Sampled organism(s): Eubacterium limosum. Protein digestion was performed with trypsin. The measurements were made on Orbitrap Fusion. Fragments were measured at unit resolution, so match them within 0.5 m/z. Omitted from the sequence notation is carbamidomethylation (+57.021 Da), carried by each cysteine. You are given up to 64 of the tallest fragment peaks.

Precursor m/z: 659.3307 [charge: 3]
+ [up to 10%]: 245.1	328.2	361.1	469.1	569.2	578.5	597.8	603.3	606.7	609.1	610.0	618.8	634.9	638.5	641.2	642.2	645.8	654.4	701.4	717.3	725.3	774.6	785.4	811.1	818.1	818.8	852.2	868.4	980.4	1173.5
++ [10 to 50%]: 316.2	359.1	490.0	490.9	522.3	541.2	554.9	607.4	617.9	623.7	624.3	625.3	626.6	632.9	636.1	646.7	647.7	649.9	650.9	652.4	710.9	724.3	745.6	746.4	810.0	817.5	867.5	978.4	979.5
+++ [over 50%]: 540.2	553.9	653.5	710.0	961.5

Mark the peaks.
361.1 y2 +WR | 603.3 y4 +LE | 978.4 y7 +PDY | 553.9 y8^2 +K | 617.9 y9^2 +Q | 710.0 y11^2 +LA | 745.6 y12^2 +A | 810.0 y13^2 +E | 867.5 y14^2 +D | 961.5 y7-17 | 469.1 b4-18 | 724.3 b7-18 | 490.0 y7^2 or y3 | 540.2 b5-18 or y13^3 | 725.3 b7-18 M+1

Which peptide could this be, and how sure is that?
EIDEALAQKPDYLEWR [99%]

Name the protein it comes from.
3-dehydroquinate dehydratase (aroD, A0ABT5UUH1), residues 24 to 39.

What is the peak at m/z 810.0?
m/z: 810.0 | Ion: y13^2 | Description: the last 13 residues (EALAQKPDYLEWR), charge 2+

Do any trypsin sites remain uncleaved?
Zero.